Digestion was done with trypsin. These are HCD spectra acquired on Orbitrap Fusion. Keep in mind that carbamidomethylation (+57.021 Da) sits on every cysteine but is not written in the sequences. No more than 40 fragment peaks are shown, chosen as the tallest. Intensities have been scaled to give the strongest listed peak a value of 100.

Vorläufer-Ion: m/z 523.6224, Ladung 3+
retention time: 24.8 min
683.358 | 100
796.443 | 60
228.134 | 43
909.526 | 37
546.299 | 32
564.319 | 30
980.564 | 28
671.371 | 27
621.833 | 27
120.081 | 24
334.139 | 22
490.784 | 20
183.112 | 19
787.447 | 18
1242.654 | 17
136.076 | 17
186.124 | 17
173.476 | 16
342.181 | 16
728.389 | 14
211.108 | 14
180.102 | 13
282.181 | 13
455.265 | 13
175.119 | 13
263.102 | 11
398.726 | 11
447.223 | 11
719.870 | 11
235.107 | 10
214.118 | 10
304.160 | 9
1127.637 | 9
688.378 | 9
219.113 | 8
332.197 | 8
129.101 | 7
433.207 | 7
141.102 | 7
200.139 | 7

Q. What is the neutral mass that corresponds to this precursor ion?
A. 1567.845 Da, from (m/z − 1.00728) × 3.

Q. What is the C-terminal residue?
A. Arginine (R).

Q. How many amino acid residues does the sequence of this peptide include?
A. 12 amino acid residues.

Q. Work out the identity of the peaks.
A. 120.081 imm F; 175.119 y1; 186.124 NV-CO internal; 200.139 a2; 211.108 b2-NH3; 214.118 NV internal; 219.113 FA internal; 228.134 b2; 235.107 DF-CO internal; 263.102 DF internal; 304.160 y2; 332.197 FAL internal; 334.139 DFA internal; 342.181 y4^2+; 398.726 y5^2+; 433.207 VDFA internal; 447.223 DFAL internal; 455.265 y6^2+; 490.784 y7^2+; 546.299 y3; 564.319 y8^2+; 621.833 y9^2+; 671.371 y10^2+; 683.358 y4; 719.870 y11-NH3^2+; 728.389 y11^2+; 796.443 y5; 909.526 y6; 980.564 y7; 1127.637 y8; 1242.654 y9

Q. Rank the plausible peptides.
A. LNVDFALIHK[GG]ER - 99%

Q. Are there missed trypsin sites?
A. There are none.